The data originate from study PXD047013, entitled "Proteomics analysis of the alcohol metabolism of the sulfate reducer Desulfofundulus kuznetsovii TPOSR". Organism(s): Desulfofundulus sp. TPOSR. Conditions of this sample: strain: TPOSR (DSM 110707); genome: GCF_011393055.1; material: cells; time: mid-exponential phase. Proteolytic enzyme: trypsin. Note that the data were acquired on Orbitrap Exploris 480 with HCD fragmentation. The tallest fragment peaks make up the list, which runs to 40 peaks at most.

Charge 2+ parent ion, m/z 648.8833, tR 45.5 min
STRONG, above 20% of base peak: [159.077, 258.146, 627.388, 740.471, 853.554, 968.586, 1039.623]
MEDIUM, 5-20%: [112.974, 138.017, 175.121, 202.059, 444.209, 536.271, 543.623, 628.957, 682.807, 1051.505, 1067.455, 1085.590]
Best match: SAVADLLPILER 0.99
Molecular formula: C58H101N15O18
Theoretical neutral mass: 1295.7449 Da
Intensity explained: 74%
Cleavages seen: 7 of 11
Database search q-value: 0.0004
Neutral mass: 1295.752 Da
Peptide ends: one end was not made by the enzyme
Order not fixed by the main ion series: S1-A2, P8-E11
Peak identities: 159.077: b2, 175.121: y1, 258.146: b3, 444.209: b5, 627.388: y5, 740.471: y6, 853.554: y7, 968.586: y8, 1039.623: y9